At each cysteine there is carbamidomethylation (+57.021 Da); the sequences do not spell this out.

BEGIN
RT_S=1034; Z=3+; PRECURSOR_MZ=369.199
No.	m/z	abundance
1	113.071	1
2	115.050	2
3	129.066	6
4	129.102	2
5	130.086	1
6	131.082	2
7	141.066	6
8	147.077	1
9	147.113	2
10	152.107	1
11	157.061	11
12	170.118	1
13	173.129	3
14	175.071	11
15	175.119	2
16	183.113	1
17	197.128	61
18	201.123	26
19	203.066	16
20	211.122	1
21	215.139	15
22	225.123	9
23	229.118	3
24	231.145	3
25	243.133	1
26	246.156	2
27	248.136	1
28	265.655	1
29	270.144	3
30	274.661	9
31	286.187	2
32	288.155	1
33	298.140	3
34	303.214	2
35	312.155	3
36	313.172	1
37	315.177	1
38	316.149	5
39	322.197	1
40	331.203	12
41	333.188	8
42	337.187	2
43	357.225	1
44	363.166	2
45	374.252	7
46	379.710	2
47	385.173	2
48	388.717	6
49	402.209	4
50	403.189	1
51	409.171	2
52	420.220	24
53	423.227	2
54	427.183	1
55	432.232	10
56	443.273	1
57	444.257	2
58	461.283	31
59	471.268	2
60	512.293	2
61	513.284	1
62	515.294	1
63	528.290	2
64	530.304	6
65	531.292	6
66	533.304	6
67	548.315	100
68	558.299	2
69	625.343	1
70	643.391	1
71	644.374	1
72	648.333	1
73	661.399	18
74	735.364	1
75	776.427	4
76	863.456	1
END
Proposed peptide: ELSDISSARK
Assignment confidence: firm, 99%
Lower-ranked matches: none
Mods: none; Calculated monoisotopic mass: 1104.5775 Da; Explained intensity: 70%; Bond coverage: 8 of 9; Measured neutral mass: 1104.575 Da
Fragment assignments: 129.102 y1-H2O | 130.086 y1-NH3 | 147.077 SS-CO internal | 147.113 y1 | 157.061 SS-H2O internal | 173.129 LS-CO internal | 175.071 SS internal | 183.113 LS-H2O internal | 201.123 LS internal | 203.066 SD internal | 215.139 a2 | 225.123 b2-H2O | 229.118 DI internal | 231.145 y4^2+ | 243.133 b2 | 265.655 y5-H2O^2+ | 270.144 ISS-H2O internal | 274.661 y5^2+ | 286.187 y2-NH3 | 288.155 ISS internal | 298.140 LSD-H2O internal | 303.214 y2 | 312.155 b3-H2O | 315.177 SAR internal | 316.149 LSD internal | 322.197 y6-H2O^2+ | 331.203 y6^2+ | 357.225 y3-NH3 | 374.252 y3 | 379.710 y7-H2O^2+ | 388.717 y7^2+ | 402.209 SSAR internal | 423.227 y8-H2O^2+ | 427.183 b4-H2O | 432.232 y8^2+ | 443.273 y4-H2O | 444.257 y4-NH3 | 461.283 y4 | 530.304 y5-H2O | 531.292 y5-NH3 | 548.315 y5 | 643.391 y6-H2O | 644.374 y6-NH3 | 661.399 y6 | 776.427 y7 | 863.456 y8

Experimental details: Recorded for this sample: run type: standard. How were the ions fragmented? By HCD. Material: synthetic peptides.